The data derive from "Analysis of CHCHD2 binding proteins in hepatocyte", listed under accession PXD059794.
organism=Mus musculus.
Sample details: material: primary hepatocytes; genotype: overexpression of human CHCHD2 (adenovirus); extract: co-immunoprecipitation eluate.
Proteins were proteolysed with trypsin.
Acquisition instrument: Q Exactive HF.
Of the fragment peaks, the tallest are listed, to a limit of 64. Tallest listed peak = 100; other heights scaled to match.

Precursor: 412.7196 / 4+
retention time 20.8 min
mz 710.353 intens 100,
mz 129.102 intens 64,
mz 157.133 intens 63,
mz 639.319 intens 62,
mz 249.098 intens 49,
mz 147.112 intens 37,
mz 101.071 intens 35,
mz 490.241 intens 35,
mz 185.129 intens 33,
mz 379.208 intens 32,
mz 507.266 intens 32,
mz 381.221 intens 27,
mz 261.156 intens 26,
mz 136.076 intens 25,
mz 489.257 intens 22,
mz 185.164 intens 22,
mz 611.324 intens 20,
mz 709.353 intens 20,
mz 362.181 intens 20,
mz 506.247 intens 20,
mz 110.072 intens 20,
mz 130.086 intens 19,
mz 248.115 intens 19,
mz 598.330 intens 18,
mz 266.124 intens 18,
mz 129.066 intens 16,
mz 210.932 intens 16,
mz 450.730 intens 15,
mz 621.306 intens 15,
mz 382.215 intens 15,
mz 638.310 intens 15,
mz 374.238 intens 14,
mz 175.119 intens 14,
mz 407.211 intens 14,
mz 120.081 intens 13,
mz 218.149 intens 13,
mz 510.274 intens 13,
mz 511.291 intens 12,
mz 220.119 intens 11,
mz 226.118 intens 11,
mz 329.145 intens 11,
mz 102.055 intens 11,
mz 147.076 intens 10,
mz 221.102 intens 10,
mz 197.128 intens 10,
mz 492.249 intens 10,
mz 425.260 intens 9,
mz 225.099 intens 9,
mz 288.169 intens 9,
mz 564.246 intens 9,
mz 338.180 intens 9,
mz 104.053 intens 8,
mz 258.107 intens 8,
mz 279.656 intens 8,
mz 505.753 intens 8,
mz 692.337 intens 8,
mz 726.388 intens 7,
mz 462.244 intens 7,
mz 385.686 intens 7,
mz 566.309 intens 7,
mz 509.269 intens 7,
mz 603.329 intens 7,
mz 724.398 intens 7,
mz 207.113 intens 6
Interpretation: QHLQIQSSQSHLNK (99%)
Molecular formula: C69H114N24O23
Calculated monoisotopic mass: 1646.8489 Da
Mass error: +0.3 ppm
Bonds covered: 11 of 13
Protein match: Glycine N-acyltransferase (Glyat, Q91XE0)
Fragment assignments:
* 101.071 = a1+
* 110.072 = immonium H
* 129.102 = y1-H2O+
* 130.086 = y1-NH3+
* 147.112 = y1+
* 225.099 = SH internal
* 248.115 = b2-H2O+
* 249.098 = b2-NH3+
* 261.156 = y2+
* 266.124 = b2+
* 338.180 = SHL internal
* 362.181 = b3-NH3+
* 374.238 = y3+
* 379.208 = b3+
* 407.211 = y7++
* 450.730 = y8++
* 489.257 = b4-H2O+
* 490.241 = b4-NH3+
* 505.753 = y9-H2O++
* 506.247 = y9-NH3++
* 507.266 = b4+
* 511.291 = y4+
* 598.330 = y5+
* 603.329 = b5-NH3+
* 709.353 = y6-NH3+
* 726.388 = y6+